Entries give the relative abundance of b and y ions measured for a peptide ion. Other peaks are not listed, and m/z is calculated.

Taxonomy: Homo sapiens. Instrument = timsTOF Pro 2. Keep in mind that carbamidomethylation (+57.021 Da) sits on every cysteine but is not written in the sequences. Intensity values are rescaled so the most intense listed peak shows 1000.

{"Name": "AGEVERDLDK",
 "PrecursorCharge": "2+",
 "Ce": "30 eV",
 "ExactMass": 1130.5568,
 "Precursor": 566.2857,
 "ms2": {"375.22": [600, "y3"], "490.25": [821, "y4"], "646.35": [657, "y5"], "757.35": [521, "b7"], "870.43": [964, "b8"], "874.46": [1000, "y7"], "985.46": [479, "b9"], "1060.53": [786, "y9"]}}

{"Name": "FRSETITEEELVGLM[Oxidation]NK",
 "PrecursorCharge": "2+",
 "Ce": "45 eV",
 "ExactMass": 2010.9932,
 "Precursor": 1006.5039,
 "ms2": {"408.19": [1000, "y3"], "578.30": [583, "y5"], "677.37": [448, "y6"], "734.38": [479, "b6"], "1335.64": [141, "b11"], "1434.71": [594, "b12"]}}

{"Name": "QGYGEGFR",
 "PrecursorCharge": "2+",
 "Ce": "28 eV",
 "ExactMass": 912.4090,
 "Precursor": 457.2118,
 "ms2": {"322.19": [497, "y2"], "379.21": [917, "y3"], "508.25": [663, "y4"], "565.27": [1000, "y5"], "728.34": [977, "y6"], "785.36": [388, "y7"]}}

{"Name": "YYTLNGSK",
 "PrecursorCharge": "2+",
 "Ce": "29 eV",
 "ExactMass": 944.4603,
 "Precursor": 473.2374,
 "ms2": {"291.17": [534, "y3"], "327.13": [710, "b2"], "405.21": [744, "y4"], "518.29": [1000, "y5"], "619.34": [761, "y6"], "782.40": [1000, "y7"]}}

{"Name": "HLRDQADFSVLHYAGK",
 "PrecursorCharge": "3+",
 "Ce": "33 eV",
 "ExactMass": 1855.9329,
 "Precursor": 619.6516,
 "ms2": {"325.67": [1000, "b5^2"], "437.74": [707, "y8^2"], "438.23": [995, "y4"], "492.24": [986, "b8^2"], "575.29": [693, "y5"], "688.38": [302, "y6"], "710.36": [474, "b12^2"], "787.45": [484, "y7"], "836.40": [447, "b7"], "860.44": [195, "y15^2"], "874.48": [386, "y8"], "1136.57": [316, "y10"], "1169.57": [433, "b10"]}}

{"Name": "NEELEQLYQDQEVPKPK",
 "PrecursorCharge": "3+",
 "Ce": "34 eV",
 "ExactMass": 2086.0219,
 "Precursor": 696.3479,
 "ms2": {"244.09": [659, "b2"], "372.26": [738, "y3"], "373.14": [494, "b3"], "469.31": [378, "y4"], "486.22": [665, "b4"], "534.79": [695, "y9^2"], "568.38": [421, "y5"], "615.26": [457, "b5"], "616.32": [726, "y10^2"], "672.86": [744, "y11^2"], "697.42": [689, "y6"], "736.89": [774, "y12^2"], "743.32": [542, "b6"], "801.41": [598, "y13^2"], "825.48": [555, "y7"], "856.40": [427, "b7"], "857.95": [1000, "y14^2"], "922.48": [652, "y15^2"], "940.51": [591, "y8"], "1068.57": [342, "y9"], "1147.53": [500, "b9"], "1231.63": [542, "y10"], "1344.72": [250, "y11"]}}

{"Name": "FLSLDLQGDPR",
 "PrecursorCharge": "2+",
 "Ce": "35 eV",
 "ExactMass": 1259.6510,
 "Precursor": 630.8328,
 "ms2": {"261.16": [139, "b2"], "272.17": [618, "y2"], "348.19": [377, "b3"], "387.20": [235, "y3"], "444.22": [434, "y4"], "461.28": [197, "b4"], "572.28": [806, "y5"], "576.30": [281, "b5"], "685.36": [278, "y6"], "689.39": [240, "b6"], "800.39": [828, "y7"], "913.47": [247, "y8"], "989.49": [180, "b9"], "1000.51": [1000, "y9"], "1113.59": [268, "y10"]}}

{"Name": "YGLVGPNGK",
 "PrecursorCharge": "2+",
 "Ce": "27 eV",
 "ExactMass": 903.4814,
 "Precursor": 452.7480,
 "ms2": {"221.09": [616, "b2"], "334.18": [396, "b3"], "472.25": [772, "y5"], "571.32": [1000, "y6"], "684.40": [272, "y7"], "741.43": [684, "y8"]}}

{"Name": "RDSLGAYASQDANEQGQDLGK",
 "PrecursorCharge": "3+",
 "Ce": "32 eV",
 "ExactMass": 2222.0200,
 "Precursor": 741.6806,
 "ms2": {"317.22": [1000, "y3"], "432.25": [351, "y4"], "529.27": [703, "b5"], "582.77": [784, "b11^2"], "600.31": [281, "b6"], "617.33": [757, "y6"], "618.29": [616, "b12^2"], "739.83": [600, "b14^2"], "763.37": [481, "b7"], "834.41": [708, "b8"], "953.91": [648, "b18^2"], "988.47": [330, "y9"], "1049.50": [216, "b10"], "1059.51": [286, "y10"], "1389.62": [254, "y13"]}}

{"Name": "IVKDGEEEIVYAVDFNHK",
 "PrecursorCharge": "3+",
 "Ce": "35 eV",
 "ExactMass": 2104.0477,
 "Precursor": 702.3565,
 "ms2": {"386.20": [853, "b7^2"], "415.71": [653, "y7^2"], "450.72": [695, "b8^2"], "497.24": [1000, "y8^2"], "507.26": [752, "b9^2"], "545.28": [321, "y4"], "556.80": [805, "b10^2"], "638.33": [526, "b11^2"], "660.31": [700, "y5"], "673.85": [737, "b12^2"], "759.38": [721, "y6"], "830.42": [526, "y7"], "854.43": [600, "b15^2"], "882.91": [332, "y15^2"], "900.43": [589, "b8"], "946.95": [574, "y16^2"], "993.48": [763, "y8"], "996.49": [442, "y17^2"], "1013.51": [579, "b9"], "1092.55": [305, "y9"], "1112.58": [779, "b10"]}}

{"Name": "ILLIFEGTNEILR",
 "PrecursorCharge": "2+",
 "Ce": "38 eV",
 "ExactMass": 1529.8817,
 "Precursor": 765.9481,
 "ms2": {"227.18": [518, "b2"], "340.26": [739, "b3"], "401.29": [477, "y3"], "453.34": [387, "b4"], "530.33": [1000, "y4"], "600.41": [633, "b5"], "644.37": [558, "y5"], "729.45": [794, "b6"], "745.42": [397, "y6"], "786.48": [422, "b7"], "802.44": [613, "y7"], "931.48": [809, "y8"], "1078.55": [643, "y9"], "1191.64": [251, "y10"], "1304.72": [507, "y11"]}}